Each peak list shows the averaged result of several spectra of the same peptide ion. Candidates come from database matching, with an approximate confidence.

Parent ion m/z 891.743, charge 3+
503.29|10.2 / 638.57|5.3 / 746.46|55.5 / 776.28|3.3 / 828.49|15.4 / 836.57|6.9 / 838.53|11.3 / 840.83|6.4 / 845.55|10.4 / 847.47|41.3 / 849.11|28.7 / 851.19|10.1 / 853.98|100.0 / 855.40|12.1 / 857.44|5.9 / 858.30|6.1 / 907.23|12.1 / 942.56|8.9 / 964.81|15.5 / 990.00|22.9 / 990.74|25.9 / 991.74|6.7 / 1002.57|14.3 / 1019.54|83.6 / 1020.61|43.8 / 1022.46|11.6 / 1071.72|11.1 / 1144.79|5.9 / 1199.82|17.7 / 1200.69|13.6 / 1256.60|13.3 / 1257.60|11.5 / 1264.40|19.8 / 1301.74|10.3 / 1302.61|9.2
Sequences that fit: {"KNILNMLDEETS[+79.9663]SVC[+57.0215]INENLEK": "45%", "KNILNMLDEETSS[+79.9663]VC[+57.0215]INENLEK": "30%", "KNILNMLDEET[+79.9663]SSVC[+57.0215]INENLEK": "15%"}
Fragment annotation for the first candidate:
| m/z | ion |
|---|---|
| 503.29 | y4 |
| 746.46 | y6 |
| 857.44 | y14-H2O++ |
| 942.56 | b8 |
| 964.81 | b16++ |
| 1002.57 | y8-NH3 |
| 1019.54 | y8 |
| 1020.61 | y8 iso1 |
| 1071.72 | b9 |
| 1199.82 | b20++ |
| 1264.40 | b21++ or y21-H2O++ |
| 1301.74 | b11 |
| 1302.61 | b11 iso1 |

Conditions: The sample derives from Plasmodium falciparum. Fragmentation was carried out by CID. Fragment m/z values are accurate only to about 0.5.